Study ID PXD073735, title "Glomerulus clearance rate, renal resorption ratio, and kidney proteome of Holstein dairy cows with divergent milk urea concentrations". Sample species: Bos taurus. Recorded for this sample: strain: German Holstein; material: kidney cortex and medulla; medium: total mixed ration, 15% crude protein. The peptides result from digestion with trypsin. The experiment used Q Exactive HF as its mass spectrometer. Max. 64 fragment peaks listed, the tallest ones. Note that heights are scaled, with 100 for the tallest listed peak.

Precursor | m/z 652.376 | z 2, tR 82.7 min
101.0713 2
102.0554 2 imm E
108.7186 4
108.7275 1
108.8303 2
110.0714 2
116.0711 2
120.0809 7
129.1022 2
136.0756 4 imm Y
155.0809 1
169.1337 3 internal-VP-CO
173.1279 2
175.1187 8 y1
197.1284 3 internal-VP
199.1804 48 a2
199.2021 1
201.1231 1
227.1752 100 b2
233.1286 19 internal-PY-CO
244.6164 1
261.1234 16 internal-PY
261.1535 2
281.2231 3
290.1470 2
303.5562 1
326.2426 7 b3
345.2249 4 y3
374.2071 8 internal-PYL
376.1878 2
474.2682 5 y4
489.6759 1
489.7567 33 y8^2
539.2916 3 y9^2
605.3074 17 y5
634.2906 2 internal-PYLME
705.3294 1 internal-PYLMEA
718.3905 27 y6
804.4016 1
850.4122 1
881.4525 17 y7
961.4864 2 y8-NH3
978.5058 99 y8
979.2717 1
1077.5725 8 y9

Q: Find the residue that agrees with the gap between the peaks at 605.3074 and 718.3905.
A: Between the peaks lies a gap of 113.0831, matching leucine or isoleucine (L/I), for which the residue mass is 113.0841.

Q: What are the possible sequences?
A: LLVPYLMEAVR (near certain)

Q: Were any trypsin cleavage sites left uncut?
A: No missed cleavages.

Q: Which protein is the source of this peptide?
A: Hydroxyacyl-coenzyme A dehydrogenase, mitochondrial (HADH, F1N338), residues 222 to 232 (not unique: other genes encoding it, 1).

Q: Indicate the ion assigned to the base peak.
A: The annotation at m/z 227.1752 is b2, which stands for the first 2 residues (LL), charge 1+.